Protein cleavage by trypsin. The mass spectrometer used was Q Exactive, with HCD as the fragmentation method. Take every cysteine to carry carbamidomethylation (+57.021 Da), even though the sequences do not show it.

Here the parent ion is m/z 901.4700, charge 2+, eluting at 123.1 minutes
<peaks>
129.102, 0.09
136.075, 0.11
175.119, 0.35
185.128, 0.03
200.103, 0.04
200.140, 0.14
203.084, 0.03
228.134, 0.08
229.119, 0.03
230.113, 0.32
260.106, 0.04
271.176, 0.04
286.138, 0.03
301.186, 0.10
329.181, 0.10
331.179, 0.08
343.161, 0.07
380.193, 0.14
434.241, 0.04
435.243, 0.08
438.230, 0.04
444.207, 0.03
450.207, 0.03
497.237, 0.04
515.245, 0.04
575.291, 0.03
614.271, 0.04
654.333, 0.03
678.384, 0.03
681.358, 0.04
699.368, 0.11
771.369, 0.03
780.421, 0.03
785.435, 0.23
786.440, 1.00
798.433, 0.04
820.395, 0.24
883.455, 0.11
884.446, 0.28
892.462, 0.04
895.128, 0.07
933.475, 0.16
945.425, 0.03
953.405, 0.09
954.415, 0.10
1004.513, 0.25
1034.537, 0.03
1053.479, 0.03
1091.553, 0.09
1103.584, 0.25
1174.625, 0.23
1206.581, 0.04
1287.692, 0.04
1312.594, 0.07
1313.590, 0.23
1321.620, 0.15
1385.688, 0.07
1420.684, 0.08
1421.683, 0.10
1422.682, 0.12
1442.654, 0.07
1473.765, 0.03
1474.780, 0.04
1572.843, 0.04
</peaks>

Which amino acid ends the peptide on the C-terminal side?
Lysine, K.

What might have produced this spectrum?
#1 TQVDALAVAIGTSHGAYK (highly likely, 90%)

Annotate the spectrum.
438.230 -> y4 | 575.291 -> y5 | 820.395 -> y8 | 933.475 -> y9 | 1004.513 -> y10 | 1103.584 -> y11 | 1174.625 -> y12 | 1287.692 -> y13 | 1473.765 -> y15 | 1572.843 -> y16 | 230.113 -> b2 | 329.181 -> b3 | 444.207 -> b4 | 515.245 -> b5 | 699.368 -> b7 | 798.433 -> b8 | 129.102 -> y1-H2O | 497.237 -> b5-H2O | 681.358 -> b7-H2O | 780.421 -> b8-H2O | 301.186 -> a3 | 892.462 -> parent-H2O++ | 286.138 -> int. VDA | 343.161 -> int. QVD | 136.075 -> imm Y | 1474.780 -> y15 13C

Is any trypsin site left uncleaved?
It has none.

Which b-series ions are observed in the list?
b2, b3, b4, b5, b7 and b8.

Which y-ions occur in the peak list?
y4, y5, y8, y9, y10, y11, y12, y13, y15 and y16.